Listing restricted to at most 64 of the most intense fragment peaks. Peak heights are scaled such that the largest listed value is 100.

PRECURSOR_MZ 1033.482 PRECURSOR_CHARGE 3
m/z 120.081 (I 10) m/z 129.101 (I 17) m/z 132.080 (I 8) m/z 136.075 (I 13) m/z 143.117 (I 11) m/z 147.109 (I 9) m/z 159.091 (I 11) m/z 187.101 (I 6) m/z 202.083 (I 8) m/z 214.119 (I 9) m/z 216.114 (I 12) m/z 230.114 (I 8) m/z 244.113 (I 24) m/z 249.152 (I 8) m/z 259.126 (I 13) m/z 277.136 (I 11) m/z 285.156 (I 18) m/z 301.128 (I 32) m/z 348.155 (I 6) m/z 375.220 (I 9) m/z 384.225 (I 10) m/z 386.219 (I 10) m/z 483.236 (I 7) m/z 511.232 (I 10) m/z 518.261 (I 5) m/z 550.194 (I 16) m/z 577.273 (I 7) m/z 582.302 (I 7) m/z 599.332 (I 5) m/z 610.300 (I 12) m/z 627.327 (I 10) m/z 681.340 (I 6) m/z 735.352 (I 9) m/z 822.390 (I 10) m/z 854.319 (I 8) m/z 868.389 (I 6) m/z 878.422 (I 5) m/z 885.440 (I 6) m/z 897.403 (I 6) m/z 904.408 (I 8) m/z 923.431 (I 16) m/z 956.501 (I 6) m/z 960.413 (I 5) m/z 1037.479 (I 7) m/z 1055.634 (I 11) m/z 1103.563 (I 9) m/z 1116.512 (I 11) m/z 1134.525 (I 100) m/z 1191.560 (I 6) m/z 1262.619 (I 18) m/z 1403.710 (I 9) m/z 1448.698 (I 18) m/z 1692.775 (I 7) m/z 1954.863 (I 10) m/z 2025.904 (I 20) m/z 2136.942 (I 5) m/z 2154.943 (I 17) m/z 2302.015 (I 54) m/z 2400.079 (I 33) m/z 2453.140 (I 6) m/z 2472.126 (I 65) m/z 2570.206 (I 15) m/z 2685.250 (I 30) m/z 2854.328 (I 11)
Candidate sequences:
  GWGINVAVFEAFDEDWKPNTSGTSDVEK - near certain, 99%
Monoisotopic mass: 3097.4305 Da
Matched intensity: 67%
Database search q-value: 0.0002
Neutral mass: 3097.424 Da
Assigned peaks:
m/z 120.081 (I 10)(F immonium) m/z 129.101 (I 17)(y1-H2O) m/z 132.080 (I 8)(unassigned) m/z 136.075 (I 13)(unassigned) m/z 143.117 (I 11)(unassigned) m/z 147.109 (I 9)(unassigned) m/z 159.091 (I 11)(W immonium) m/z 187.101 (I 6)(unassigned) m/z 202.083 (I 8)(unassigned) m/z 214.119 (I 9)(NV internal) m/z 216.114 (I 12)(a2) m/z 230.114 (I 8)(unassigned) m/z 244.113 (I 24)(unassigned) m/z 249.152 (I 8)(unassigned) m/z 259.126 (I 13)(y2-NH3) m/z 277.136 (I 11)(unassigned) m/z 285.156 (I 18)(GIN internal) m/z 301.128 (I 32)(b3) m/z 348.155 (I 6)(FEA internal) m/z 375.220 (I 9)(y3) m/z 384.225 (I 10)(GINV internal) m/z 386.219 (I 10)(unassigned) m/z 483.236 (I 7)(unassigned) m/z 511.232 (I 10)(b5-NH3) m/z 518.261 (I 5)(unassigned) m/z 550.194 (I 16)(unassigned) m/z 577.273 (I 7)(y5) m/z 582.302 (I 7)(unassigned) m/z 599.332 (I 5)(a6) m/z 610.300 (I 12)(b6-NH3) m/z 627.327 (I 10)(b6) m/z 681.340 (I 6)(b7-NH3) m/z 735.352 (I 9)(y7) m/z 822.390 (I 10)(y8) m/z 854.319 (I 8)(unassigned) m/z 868.389 (I 6)(unassigned) m/z 878.422 (I 5)(unassigned) m/z 885.440 (I 6)(unassigned) m/z 897.403 (I 6)(unassigned) m/z 904.408 (I 8)(y16 2+) m/z 923.431 (I 16)(y9) m/z 956.501 (I 6)(unassigned) m/z 960.413 (I 5)(unassigned) m/z 1037.479 (I 7)(y10) m/z 1055.634 (I 11)(unassigned) m/z 1103.563 (I 9)(unassigned) m/z 1116.512 (I 11)(y11-H2O) m/z 1134.525 (I 100)(y11) m/z 1191.560 (I 6)(unassigned) m/z 1262.619 (I 18)(y12) m/z 1403.710 (I 9)(unassigned) m/z 1448.698 (I 18)(y13) m/z 1692.775 (I 7)(y15) m/z 1954.863 (I 10)(y17) m/z 2025.904 (I 20)(y18) m/z 2136.942 (I 5)(y19-H2O) m/z 2154.943 (I 17)(y19) m/z 2302.015 (I 54)(y20) m/z 2400.079 (I 33)(unassigned) m/z 2453.140 (I 6)(unassigned) m/z 2472.126 (I 65)(y22) m/z 2570.206 (I 15)(unassigned) m/z 2685.250 (I 30)(y24) m/z 2854.328 (I 11)(unassigned)

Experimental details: Proteins were digested with trypsin.